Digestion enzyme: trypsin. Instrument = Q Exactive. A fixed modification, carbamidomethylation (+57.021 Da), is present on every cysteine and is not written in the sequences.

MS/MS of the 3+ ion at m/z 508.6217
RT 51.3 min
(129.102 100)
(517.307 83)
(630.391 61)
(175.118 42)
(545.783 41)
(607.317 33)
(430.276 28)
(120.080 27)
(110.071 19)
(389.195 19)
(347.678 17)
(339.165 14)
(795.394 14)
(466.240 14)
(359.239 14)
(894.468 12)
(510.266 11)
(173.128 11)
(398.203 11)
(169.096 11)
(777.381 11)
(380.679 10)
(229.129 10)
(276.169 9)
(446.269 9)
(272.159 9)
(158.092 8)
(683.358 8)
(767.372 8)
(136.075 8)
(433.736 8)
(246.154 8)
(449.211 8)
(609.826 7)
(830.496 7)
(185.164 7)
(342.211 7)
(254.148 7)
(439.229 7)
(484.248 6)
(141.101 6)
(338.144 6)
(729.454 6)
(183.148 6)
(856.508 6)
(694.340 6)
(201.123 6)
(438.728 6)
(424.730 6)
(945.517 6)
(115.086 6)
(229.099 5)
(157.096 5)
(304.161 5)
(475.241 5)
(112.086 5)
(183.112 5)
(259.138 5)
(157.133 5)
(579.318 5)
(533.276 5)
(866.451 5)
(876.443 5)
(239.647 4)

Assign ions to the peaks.
y1	175.118
y2	246.154
y3	359.239
y4	430.276
y5	517.307
y6	630.391
y7	729.454
y8	830.496
b4	466.240
b5	579.318
b6	694.340
b6^2	347.678
b7	795.394
b7^2	398.203
b8	894.468
y1-17	158.092
y2-17	229.129
y3-17	342.211
b2-17	183.112
b4-17	449.211
b6-17^2	339.165
b7-18	777.381
b7-18^2	389.195
b8-18	876.443
b8-18^2	438.728
b8-17^2	439.229
TV-28 internal	173.128
TV internal	201.123
LSA-18 internal	254.148
LSA internal	272.159
AEH internal	338.144
imm. H	110.071
imm. R-17	112.086

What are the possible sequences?
KAEHLDTVLSALAR
Estimated probability: 99%

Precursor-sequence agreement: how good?
Calculation gives m/z 508.6229, hence an error of -2.3 ppm.

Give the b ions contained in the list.
b4, b5, b6, b7 and b8.

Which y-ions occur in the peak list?
y1, y2, y3, y4, y5, y6, y7 and y8.